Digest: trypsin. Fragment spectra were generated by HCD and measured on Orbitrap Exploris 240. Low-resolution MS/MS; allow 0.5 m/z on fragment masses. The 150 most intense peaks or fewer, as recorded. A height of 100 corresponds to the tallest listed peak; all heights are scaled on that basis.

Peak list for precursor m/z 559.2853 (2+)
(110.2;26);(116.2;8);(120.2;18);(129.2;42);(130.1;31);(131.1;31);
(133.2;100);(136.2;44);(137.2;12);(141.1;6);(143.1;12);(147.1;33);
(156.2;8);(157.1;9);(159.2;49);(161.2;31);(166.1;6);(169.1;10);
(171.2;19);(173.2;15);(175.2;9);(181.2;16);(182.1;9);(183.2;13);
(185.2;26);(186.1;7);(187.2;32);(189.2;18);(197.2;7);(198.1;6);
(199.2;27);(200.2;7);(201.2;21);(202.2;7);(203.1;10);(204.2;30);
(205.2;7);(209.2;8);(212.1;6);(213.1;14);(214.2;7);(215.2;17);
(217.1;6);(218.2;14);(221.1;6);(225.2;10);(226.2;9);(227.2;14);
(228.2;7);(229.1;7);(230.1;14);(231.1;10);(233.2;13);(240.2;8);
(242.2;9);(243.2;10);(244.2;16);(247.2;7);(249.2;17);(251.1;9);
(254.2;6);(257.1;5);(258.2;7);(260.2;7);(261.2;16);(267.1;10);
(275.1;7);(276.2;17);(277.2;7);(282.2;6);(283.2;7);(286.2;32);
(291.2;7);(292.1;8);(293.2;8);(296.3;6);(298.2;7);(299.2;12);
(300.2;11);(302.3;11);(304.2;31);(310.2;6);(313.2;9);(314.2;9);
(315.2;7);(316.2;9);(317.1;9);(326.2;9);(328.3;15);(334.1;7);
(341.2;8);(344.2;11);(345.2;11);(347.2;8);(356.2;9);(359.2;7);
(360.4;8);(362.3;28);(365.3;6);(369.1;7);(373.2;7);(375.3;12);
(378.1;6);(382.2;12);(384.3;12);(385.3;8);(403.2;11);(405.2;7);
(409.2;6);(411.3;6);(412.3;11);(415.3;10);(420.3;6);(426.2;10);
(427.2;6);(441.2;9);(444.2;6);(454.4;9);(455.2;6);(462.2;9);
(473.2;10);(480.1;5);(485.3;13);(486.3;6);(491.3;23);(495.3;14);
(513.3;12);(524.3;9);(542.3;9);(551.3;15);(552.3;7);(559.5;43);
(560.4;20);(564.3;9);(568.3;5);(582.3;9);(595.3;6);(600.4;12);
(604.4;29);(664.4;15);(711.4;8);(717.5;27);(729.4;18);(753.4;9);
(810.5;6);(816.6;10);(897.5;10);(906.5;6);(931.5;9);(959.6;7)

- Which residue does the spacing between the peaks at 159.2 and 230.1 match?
  The peaks are 70.9 apart, matching alanine (A) with residue mass 71.0.

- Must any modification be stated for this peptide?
  Modifications to report: none.

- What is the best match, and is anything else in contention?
  SAASHLGEFAK
Assignment confidence: near certain

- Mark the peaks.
  y1: 147.1
y2: 218.2
y3: 365.3
y5: 551.3
y6: 664.4
y9: 959.6
b2: 159.2
b3: 230.1
b4: 317.1
b8: 753.4
y1-H2O: 129.2
y3-H2O: 347.2
b2-H2O: 141.1
b3-H2O: 212.1
b4-H2O: 299.2
a2: 131.1
imm H: 110.2
imm F: 120.2
y5 13C: 552.3